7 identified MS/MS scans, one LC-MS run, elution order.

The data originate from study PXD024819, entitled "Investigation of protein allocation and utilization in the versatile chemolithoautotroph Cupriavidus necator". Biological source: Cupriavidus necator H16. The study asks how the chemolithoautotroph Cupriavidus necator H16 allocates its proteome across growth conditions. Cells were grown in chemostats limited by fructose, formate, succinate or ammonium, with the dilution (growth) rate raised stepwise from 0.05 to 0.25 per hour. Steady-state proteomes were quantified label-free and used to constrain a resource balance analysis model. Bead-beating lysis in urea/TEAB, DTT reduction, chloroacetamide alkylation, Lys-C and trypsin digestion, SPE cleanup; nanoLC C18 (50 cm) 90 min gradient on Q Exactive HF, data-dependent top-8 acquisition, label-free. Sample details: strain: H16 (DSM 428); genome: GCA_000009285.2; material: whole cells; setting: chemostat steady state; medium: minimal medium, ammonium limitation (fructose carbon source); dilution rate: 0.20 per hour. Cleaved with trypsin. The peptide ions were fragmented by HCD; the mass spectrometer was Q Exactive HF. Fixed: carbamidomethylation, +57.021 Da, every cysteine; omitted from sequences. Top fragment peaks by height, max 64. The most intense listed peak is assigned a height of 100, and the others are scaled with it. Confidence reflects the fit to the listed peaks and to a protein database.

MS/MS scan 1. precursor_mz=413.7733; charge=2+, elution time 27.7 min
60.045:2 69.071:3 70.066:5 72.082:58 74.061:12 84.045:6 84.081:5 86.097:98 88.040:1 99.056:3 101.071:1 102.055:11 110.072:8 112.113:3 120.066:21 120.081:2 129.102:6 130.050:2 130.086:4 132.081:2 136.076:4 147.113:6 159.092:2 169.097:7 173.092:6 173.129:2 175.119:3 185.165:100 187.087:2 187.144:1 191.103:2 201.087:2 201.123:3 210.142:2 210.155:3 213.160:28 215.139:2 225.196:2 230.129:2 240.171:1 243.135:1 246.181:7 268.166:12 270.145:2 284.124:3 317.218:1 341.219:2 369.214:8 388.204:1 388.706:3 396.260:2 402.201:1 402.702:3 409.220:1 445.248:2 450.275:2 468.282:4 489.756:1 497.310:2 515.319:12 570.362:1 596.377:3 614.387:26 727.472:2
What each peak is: {"y1": 147.113, "y2": 246.181, "y3": 317.218, "y5": 515.319, "y6": 614.387, "y7": 727.472, "b2": 213.160, "y1-H2O": 129.102, "y1-NH3": 130.086, "y4-H2O": 396.260, "y5-H2O": 497.310, "y6-H2O": 596.377, "a2": 185.165, "int PA": 169.097, "int VT-CO": 173.129, "int VT": 201.123, "int PAV": 268.166, "int TPA": 270.145, "int VTPA": 369.214, "imm P": 70.066, "imm V": 72.082, "imm T": 74.061, "imm K-NH3": 84.081, "imm L/I": 86.097}
Candidate: VIVTPAVK 0.99
Molecular formula: C39H71N9O10 | Explained intensity: 77% | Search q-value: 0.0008 | Taxon: Cupriavidus necator

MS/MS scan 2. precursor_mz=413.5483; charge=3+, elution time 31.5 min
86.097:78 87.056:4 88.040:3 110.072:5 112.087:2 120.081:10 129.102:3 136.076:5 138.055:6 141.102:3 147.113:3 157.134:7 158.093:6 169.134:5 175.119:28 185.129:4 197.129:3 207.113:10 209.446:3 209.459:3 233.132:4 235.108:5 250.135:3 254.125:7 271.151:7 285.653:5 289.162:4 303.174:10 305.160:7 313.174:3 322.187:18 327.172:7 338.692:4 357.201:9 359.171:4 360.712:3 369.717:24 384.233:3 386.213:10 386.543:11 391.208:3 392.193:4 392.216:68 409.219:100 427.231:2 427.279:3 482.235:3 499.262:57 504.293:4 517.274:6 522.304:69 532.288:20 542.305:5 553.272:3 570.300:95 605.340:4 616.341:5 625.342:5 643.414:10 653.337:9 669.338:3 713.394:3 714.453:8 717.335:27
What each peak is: {"y1": 175.119, "y2": 322.187, "y3": 409.219, "y4": 522.304, "y5": 669.338, "b2": 271.151, "b3": 384.233, "b4": 499.262, "b4++": 250.135, "b5": 570.300, "b5++": 285.653, "b6": 717.335, "b6++": 359.171, "y1-NH3": 158.093, "y2-NH3": 305.160, "y3-H2O": 391.208, "y3-NH3": 392.193, "y4-H2O": 504.293, "y5-CH4SO": 605.340, "b2-NH3": 254.125, "b4-NH3": 482.235, "b5-NH3": 553.272, "b6-CH4SO": 653.337, "a1": 87.056, "a5": 542.305, "precursor-CH4SO+++": 392.216, "int SF-CO": 207.113, "int SF": 235.108, "imm L/I": 86.097, "imm D": 88.040, "imm R-NH3": 112.087, "imm F": 120.081}
Candidate: NRLDAM(+15.99)ISFR 0.99
Molecular formula: C52H87N17O16S | Explained intensity: 76% | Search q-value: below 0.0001 | Taxon: Cupriavidus necator

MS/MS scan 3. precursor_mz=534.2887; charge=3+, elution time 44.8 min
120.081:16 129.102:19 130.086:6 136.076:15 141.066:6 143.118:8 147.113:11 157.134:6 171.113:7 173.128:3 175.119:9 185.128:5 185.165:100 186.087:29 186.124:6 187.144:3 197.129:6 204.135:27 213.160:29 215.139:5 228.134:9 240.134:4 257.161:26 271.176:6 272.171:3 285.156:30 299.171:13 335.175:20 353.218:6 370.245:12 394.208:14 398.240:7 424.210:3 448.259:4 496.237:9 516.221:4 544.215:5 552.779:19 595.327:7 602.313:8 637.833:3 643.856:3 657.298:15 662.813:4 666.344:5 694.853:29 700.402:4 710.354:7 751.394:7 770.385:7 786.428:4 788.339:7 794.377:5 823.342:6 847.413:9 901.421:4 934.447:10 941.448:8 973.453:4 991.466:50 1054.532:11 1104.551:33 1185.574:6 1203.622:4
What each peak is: {"y1": 147.113, "y2": 204.135, "y3": 335.175, "y4": 448.259, "y5": 595.327, "y6": 710.354, "y7": 847.413, "y7++": 424.210, "y8": 934.447, "y9": 991.466, "y9++": 496.237, "y10": 1104.551, "y10++": 552.779, "y11": 1203.622, "y11++": 602.313, "y12++": 637.833, "y13++": 666.344, "y14++": 694.853, "y15++": 751.394, "b2": 213.160, "b5": 398.240, "y1-H2O": 129.102, "y1-NH3": 130.086, "y2-H2O": 186.124, "y9-H2O": 973.453, "a2": 185.165, "a5": 370.245, "int LG-CO": 143.118, "int LG": 171.113, "int GGA": 186.087, "int LGG": 228.134, "int GGAV": 285.156, "int LGGA": 299.171, "imm F": 120.081}
Candidate: VLGGAVLGSHDFIMGK 0.99
Molecular formula: C72H117N19O20S | Explained intensity: 73% | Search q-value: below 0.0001 | Taxon: Cupriavidus necator

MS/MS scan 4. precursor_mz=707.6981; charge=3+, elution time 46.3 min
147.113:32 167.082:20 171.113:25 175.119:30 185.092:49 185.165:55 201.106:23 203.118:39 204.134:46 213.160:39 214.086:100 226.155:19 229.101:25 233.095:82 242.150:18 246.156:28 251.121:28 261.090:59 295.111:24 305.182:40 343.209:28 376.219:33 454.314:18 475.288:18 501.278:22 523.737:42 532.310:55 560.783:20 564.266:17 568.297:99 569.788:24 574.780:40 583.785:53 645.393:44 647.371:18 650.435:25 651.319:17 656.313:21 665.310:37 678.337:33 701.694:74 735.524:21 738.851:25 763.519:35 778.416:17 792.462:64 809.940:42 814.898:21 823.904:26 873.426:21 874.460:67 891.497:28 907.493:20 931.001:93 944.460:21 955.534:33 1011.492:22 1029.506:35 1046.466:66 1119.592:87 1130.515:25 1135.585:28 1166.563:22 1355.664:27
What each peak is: {"y1": 147.113, "y2": 204.134, "y3": 305.182, "y4": 376.219, "y5": 475.288, "y6": 532.310, "y7": 645.393, "y8": 792.462, "y15++": 809.940, "y16++": 874.460, "y17++": 931.001, "b2": 261.090, "b9": 1029.506, "b10": 1166.563, "b10++": 583.785, "b12++": 738.851, "b14++": 823.904, "b9-H2O": 1011.492, "b10-H2O++": 574.780, "b11-H2O++": 656.313, "b14-H2O++": 814.898, "a2": 233.095, "precursor-H2O+++": 701.694, "int LG": 171.113}
Candidate: EMLEALRGEHYFLGVATGK 0.99
Molecular formula: C95H149N25O28S | Explained intensity: 44% | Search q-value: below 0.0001 | Taxon: Cupriavidus necator

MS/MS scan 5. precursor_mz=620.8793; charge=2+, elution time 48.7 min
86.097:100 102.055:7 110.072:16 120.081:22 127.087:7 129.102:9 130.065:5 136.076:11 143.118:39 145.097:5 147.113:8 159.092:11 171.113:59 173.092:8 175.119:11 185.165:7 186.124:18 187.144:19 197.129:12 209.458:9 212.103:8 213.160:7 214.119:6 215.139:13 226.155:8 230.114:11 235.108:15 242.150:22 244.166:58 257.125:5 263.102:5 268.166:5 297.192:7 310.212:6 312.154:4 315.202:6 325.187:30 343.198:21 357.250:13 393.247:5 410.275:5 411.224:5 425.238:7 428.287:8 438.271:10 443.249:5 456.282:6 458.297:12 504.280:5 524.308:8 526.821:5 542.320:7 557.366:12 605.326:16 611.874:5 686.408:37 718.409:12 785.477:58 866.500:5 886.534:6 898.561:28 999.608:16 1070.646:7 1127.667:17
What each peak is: {"y1": 147.113, "y2": 244.166, "y3": 357.250, "y4": 458.297, "y5": 557.366, "y6": 686.408, "y7": 785.477, "y8": 898.561, "y9": 999.608, "y10": 1070.646, "y11": 1127.667, "b2": 171.113, "b3": 242.150, "b4": 343.198, "b5": 456.282, "y1-H2O": 129.102, "y2-H2O": 226.155, "y10-H2O++": 526.821, "b4-H2O": 325.187, "b5-H2O": 438.271, "b9-H2O": 866.500, "a2": 143.118, "a4": 315.202, "a5": 428.287, "precursor-H2O++": 611.874, "int AT-CO": 145.097, "int AT": 173.092, "int LV-CO": 185.165, "int TL-CO": 187.144, "int TL-H2O": 197.129, "int GAT-H2O": 212.103, "int LV": 213.160, "int TL": 215.139, "int GAT": 230.114, "int TLVE": 443.249, "imm L/I": 86.097, "imm E": 102.055}
Candidate: LGATLVEVTLPK 0.99
Molecular formula: C57H101N13O17 | Explained intensity: 74% | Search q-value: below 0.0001 | Taxon: Cupriavidus necator

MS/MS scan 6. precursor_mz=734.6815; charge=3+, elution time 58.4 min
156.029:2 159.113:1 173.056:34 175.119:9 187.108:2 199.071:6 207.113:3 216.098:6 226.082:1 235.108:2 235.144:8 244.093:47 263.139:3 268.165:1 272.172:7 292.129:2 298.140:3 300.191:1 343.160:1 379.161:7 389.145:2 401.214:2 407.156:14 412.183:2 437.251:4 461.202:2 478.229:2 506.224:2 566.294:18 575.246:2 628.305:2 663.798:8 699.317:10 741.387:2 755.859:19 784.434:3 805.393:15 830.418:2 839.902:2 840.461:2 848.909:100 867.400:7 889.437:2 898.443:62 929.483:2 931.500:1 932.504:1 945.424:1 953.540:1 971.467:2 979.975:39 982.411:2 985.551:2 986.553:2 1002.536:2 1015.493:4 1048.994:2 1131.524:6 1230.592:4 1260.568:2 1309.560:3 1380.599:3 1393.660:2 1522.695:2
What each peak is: {"y1": 175.119, "y3": 437.251, "y4": 566.294, "y6": 867.400, "y10++": 663.798, "y11++": 699.317, "y12++": 755.859, "y13++": 805.393, "y14++": 848.909, "y15++": 898.443, "y16++": 979.975, "y17++": 1015.493, "b2": 173.056, "b3": 244.093, "b4": 407.156, "b5": 506.224, "y10-NH3": 1309.560, "y11-NH3": 1380.599, "y14-H2O++": 839.902, "y15-H2O++": 889.437, "y16-NH3++": 971.467, "b3-H2O": 226.082, "b4-H2O": 389.145, "b6-H2O": 575.246, "a3": 216.098, "a4": 379.161, "a5": 478.229, "int VS-CO": 159.113, "int VS": 187.108, "int AY-CO": 207.113, "int AY": 235.108, "int YV-CO": 235.144, "int YV": 263.139, "int GAY": 292.129, "int SVI": 300.191}
Candidate: DGAYVSVIAGMRDWDEYVR 0.99
Molecular formula: C97H144N26O31S | Explained intensity: 87% | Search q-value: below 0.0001 | Taxon: Cupriavidus necator
Likely co-fragmented peptide: GAAFGLLVLGSPDPR, 2+, precursor 735.41. Ions: y2 272.172, y6 628.305, y7 741.387, y8 840.461, y9 953.540

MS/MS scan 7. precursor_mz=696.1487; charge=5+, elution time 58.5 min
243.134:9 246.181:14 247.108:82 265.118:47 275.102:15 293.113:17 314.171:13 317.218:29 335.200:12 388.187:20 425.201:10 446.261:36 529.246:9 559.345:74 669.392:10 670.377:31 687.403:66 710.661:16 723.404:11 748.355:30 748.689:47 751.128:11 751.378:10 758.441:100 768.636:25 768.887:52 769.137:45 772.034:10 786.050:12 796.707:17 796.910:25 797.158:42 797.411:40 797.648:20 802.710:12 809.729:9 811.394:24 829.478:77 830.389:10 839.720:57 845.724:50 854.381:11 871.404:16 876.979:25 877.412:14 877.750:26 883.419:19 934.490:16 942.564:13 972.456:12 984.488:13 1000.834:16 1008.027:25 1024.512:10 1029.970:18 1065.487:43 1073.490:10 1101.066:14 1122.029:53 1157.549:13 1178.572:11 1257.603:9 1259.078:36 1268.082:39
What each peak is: {"y2": 246.181, "y3": 317.218, "y4": 446.261, "y5": 559.345, "y6": 687.403, "y7": 758.441, "y8": 829.478, "y9": 942.564, "y16++": 876.979, "y17++": 934.490, "y18++": 1008.027, "y19++": 1101.066, "y25+++": 1000.834, "y26+++": 1024.512, "b2": 293.113, "b19+++": 802.710, "b20++": 1268.082, "b20+++": 845.724, "b21+++": 883.419, "y6-H2O": 669.392, "y6-NH3": 670.377, "y6-H2O++": 335.200, "b2-H2O": 275.102, "b3-H2O": 388.187, "b13-NH3++": 854.381, "b20-H2O++": 1259.078, "a2": 265.118, "int EL": 243.134, "int ELA": 314.171}
Candidate: EYLADIDRYHWFDIRPADEELAAQLEAVK 0.99
Molecular formula: C158H234N40O49 | Explained intensity: 50% | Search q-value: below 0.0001 | Taxon: Cupriavidus necator